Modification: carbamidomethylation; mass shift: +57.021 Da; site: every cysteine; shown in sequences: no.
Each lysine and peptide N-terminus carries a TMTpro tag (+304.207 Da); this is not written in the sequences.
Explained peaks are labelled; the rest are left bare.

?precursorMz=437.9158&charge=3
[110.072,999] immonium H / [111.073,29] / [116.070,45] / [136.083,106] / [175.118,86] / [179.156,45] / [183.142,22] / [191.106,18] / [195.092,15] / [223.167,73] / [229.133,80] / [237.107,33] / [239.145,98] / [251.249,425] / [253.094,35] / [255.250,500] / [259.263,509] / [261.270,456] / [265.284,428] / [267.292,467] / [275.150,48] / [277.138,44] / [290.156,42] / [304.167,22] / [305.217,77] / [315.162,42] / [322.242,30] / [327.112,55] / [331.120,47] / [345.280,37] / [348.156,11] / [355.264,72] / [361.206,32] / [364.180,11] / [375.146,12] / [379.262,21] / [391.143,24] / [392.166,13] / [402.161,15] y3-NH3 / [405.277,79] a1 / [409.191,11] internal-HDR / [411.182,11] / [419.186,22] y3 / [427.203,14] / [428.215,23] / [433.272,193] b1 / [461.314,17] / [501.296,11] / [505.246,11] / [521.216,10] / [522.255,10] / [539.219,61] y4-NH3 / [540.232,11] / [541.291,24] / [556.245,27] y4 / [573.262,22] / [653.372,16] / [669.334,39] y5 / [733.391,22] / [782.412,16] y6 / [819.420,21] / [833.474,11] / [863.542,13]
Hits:
  QPLLHDRE (very strong, 98%)
Mods: only the fixed ones; Error: -0.9 ppm; Matched intensity: 25%; Cleavages seen: 5 of 7; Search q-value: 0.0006; Protein: Lysosomal membrane ascorbate-dependent ferrireductase CYB561A3 (LOC100764433, G3II71); Position in protein: 235-242; Order not fixed by the main ion series: D6-E8

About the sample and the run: The biological source of the sample is Cricetulus griseus. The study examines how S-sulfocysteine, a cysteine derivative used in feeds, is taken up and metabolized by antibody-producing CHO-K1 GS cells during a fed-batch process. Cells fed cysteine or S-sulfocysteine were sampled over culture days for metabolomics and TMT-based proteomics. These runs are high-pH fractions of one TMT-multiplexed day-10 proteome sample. Recorded for this sample: run type: fraction series; strain: CHO-K1 GS; material: cells; extract: tryptic peptides, high pH reversed-phase fraction; fraction: fraction 2. Digestion was done with trypsin. Acquisition instrument: timsTOF Pro.